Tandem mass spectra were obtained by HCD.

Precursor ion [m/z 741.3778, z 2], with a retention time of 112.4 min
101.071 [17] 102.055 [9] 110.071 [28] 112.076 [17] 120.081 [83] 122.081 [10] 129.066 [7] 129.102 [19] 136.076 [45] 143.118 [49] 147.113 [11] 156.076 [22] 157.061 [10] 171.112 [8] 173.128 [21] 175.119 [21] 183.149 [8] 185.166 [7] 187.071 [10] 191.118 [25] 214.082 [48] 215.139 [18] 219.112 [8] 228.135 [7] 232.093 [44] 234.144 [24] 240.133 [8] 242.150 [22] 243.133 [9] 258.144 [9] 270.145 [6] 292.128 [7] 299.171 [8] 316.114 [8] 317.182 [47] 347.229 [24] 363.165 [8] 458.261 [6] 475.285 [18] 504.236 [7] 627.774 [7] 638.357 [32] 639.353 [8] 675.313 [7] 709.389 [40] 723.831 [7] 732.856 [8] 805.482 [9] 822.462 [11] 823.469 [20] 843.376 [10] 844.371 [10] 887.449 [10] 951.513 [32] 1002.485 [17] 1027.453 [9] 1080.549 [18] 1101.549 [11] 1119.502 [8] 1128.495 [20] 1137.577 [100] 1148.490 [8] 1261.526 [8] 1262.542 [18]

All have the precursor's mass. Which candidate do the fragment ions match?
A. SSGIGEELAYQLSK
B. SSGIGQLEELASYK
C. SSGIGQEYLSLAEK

The peptide is SSGIGEELAYQLSK (A).

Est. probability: 0.99
Marked peaks: 1137.577 y10 | 214.082 b3-H2O | 136.076 imm(Y) | 232.093 b3 | 709.389 y6 | 951.513 y8 | 638.357 y5 | 234.144 y2 | 347.229 y3 | 129.102 y1-H2O | 1080.549 y9 | 475.285 y4 | 101.071 imm(Q) | 822.462 y7 | 147.113 y1 | 157.061 b2-H2O | 258.144 int. SGI | 102.055 imm(E) | 732.856 precursor-NH3²⁺ | 240.133 int. SGI-H2O | 363.165 int. AYQ | 316.114 int. GEE | 228.135 int. GIG | 458.261 y4-NH3